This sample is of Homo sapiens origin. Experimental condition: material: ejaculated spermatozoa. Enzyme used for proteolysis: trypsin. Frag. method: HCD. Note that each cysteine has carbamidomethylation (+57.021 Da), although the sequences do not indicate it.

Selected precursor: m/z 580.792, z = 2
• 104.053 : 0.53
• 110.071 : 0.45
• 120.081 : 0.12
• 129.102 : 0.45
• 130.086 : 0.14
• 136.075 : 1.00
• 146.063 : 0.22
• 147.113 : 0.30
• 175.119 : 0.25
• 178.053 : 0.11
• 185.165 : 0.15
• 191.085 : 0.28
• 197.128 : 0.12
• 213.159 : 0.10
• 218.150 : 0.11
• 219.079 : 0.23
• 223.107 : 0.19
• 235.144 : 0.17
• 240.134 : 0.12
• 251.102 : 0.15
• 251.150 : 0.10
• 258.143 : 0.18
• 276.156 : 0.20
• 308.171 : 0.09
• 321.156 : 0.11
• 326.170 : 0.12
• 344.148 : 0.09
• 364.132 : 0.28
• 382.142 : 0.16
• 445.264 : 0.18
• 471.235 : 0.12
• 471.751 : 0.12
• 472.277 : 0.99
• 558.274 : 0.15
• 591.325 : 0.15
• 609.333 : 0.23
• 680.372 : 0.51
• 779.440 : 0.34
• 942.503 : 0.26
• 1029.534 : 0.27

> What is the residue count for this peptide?
Number of residues: 10.

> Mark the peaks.
147.113 = y(1); 276.156 = y(2); 472.277 = y(4); 609.333 = y(5); 680.372 = y(6); 779.440 = y(7); 942.503 = y(8); 471.751 = y(8)²⁺; 1029.534 = y(9); 219.079 = b(2); 382.142 = b(3); 129.102 = y(1)-H2O; 130.086 = y(1)-NH3; 258.143 = y(2)-H2O; 591.325 = y(5)-H2O; 364.132 = b(3)-H2O; 191.085 = a(2); 197.128 = int. PV; 223.107 = int. SY-CO; 251.102 = int. SY; 308.171 = int. VAH; 326.170 = int. PVE; 471.235 = int. YVAH; 104.053 = immonium M; 110.071 = immonium H; 136.075 = immonium Y

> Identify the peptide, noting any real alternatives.
1. MSYVAHPVEK | almost certain, 99%

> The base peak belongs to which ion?
The signal at m/z 136.075 corresponds to immonium Y, namely the immonium ion of tyrosine.

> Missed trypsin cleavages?
None present.